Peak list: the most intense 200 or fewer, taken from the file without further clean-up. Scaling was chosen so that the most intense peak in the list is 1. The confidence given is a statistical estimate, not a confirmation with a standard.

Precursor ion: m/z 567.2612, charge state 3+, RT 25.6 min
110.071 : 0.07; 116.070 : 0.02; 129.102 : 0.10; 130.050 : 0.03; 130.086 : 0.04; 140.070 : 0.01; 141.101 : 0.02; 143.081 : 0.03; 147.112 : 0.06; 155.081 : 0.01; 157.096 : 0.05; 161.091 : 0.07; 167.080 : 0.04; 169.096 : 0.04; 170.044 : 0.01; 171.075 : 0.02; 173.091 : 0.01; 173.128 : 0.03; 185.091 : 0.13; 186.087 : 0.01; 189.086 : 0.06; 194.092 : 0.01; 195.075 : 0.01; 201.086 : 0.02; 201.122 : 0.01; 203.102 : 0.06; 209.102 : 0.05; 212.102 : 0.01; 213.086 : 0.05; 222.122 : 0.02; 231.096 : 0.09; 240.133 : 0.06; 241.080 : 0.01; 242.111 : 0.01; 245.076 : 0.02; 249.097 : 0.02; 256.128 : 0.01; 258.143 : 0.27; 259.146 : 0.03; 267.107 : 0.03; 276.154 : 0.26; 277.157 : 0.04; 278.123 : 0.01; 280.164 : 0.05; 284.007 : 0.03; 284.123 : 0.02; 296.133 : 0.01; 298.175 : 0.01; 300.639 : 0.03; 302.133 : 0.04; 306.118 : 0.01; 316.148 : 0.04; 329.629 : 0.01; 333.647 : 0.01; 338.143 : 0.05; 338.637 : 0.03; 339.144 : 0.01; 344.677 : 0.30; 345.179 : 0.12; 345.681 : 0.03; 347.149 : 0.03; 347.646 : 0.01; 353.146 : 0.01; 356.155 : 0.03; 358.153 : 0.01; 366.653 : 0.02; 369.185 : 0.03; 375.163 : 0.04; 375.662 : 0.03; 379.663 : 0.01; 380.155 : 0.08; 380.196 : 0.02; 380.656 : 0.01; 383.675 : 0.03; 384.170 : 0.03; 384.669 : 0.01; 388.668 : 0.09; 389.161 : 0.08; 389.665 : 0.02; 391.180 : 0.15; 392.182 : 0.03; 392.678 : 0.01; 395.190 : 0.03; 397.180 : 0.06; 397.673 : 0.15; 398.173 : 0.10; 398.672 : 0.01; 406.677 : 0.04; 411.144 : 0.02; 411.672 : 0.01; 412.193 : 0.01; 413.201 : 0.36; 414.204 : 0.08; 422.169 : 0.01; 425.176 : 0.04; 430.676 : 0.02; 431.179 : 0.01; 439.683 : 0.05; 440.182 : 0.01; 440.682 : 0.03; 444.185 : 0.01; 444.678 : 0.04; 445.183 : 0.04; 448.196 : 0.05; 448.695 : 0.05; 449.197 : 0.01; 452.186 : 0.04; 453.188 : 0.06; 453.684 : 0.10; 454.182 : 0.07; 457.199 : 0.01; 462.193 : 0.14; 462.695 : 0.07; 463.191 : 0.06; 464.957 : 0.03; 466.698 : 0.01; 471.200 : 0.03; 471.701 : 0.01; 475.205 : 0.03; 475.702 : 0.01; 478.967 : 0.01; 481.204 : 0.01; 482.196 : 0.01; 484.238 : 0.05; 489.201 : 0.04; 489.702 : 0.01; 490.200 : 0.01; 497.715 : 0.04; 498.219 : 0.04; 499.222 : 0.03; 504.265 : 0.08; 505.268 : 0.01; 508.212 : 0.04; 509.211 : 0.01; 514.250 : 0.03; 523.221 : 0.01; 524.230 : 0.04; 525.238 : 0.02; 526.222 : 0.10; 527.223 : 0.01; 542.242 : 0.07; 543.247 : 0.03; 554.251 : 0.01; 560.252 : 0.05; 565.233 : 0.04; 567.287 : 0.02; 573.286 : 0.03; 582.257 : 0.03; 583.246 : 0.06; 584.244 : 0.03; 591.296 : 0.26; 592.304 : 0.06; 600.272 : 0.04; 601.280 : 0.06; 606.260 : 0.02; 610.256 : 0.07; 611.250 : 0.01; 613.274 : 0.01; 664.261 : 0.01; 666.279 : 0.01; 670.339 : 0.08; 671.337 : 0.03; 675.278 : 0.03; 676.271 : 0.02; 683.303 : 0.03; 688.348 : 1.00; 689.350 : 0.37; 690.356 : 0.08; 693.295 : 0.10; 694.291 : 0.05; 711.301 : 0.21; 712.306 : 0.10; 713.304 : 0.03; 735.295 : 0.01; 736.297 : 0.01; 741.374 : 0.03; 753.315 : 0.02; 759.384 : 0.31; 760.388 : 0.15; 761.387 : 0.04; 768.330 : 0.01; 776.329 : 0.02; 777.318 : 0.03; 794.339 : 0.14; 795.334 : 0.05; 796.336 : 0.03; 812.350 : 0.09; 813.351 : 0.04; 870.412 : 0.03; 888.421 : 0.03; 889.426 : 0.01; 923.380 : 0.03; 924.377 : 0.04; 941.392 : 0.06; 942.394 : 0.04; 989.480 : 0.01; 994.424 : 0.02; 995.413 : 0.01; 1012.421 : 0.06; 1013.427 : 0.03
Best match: TSAHEGQTEAPSIDEK - 99%
Mods: none
Monoisotopic mass: 1698.7697 Da
Source protein: Ubiquitin carboxyl-terminal hydrolase isozyme L3 (UCHL3, P15374)
Location: 150-165
Species: Homo sapiens
Order taken from the database: T1-S2, A3-H4
Annotated peaks: Imm-H at 110.07, y1-18 at 129.10, y1-17 at 130.09, internal AP-28 at 141.10, y1 at 147.11, internal PS-28 at 157.10, a2 at 161.09, internal PS-18 at 167.08, internal AP at 169.10, b2-18 at 171.08, internal EA-28 at 173.09, internal SI-28 at 173.13, internal PS at 185.09, internal GQ at 186.09, b2 at 189.09, internal EA at 201.09, internal SI at 201.12, internal TE-28 at 203.10, internal AH at 209.10, internal TE-18 at 213.09, internal TE at 231.10, b3-18 at 242.11, internal DE at 245.08, internal HE-18 at 249.10, internal APS at 256.13, y2-18 at 258.14, y2-18 iso1 at 259.15, internal HE at 267.11, y2 at 276.15, y2 iso1 at 277.16, internal SAH-18 at 278.12, internal PSI-18 at 280.16, internal TEA-18 at 284.12, internal SAH at 296.13, internal PSI at 298.18, internal TEA at 302.13, internal SID at 316.15, internal AHE at 338.14, internal AHE iso1 at 339.14, y6^2 at 344.68, y6^2 iso1 at 345.18, y6^2 iso2 at 345.68, b7-18^2 at 347.15, b7-17^2 at 347.65, b7^2 at 356.16, a4 at 369.19, y7^2 at 380.20, y3 at 391.18, y3 iso1 at 392.18, b4 at 397.18, b8-18^2 at 397.67, b8-18^2 iso1 at 398.17, b8-18^2 iso2 at 398.67, b8^2 at 406.68, internal PSID at 413.20, internal PSID iso1 at 414.20, internal SAHE at 425.18, internal HEGQ at 452.19, b9-18^2 at 462.19, b9-18^2 iso1 at 462.70, b9^2 at 471.20, b9^2 iso1 at 471.70, b10-18^2 at 497.72, b10-18^2 iso1 at 498.22, y4 at 504.27, y4 iso1 at 505.27, b5-18 at 508.21, b5-18 iso1 at 509.21, b5 at 526.22, b5 iso1 at 527.22, internal PSIDE at 542.24, internal PSIDE iso1 at 543.25, b6-18 at 565.23, y5-18 at 573.29, b6 at 583.25, b6 iso1 at 584.24, y5 at 591.30, y5 iso1 at 592.30, y6-18 at 670.34, y6-18 iso1 at 671.34, a7 at 683.30, y6 at 688.35, y6 iso1 at 689.35, y6 iso2 at 690.36, b7-18 at 693.30, b7-18 iso1 at 694.29, b7 at 711.30, b7 iso1 at 712.31, b7 iso2 at 713.30, y7-18 at 741.37, y7 at 759.38, y7 iso1 at 760.39, y7 iso2 at 761.39, b15-18^2 at 768.33, b8-18 at 794.34, b8 at 812.35, b8 iso1 at 813.35, y8-18 at 870.41, y8 at 888.42, y8 iso1 at 889.43, b9-18 at 923.38, b9 at 941.39, b9 iso1 at 942.39, y9 at 989.48, b10-18 at 994.42, b10 at 1012.42, b10 iso1 at 1013.43

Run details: The origin of the sample is Homo sapiens. The peptide ions were fragmented by HCD.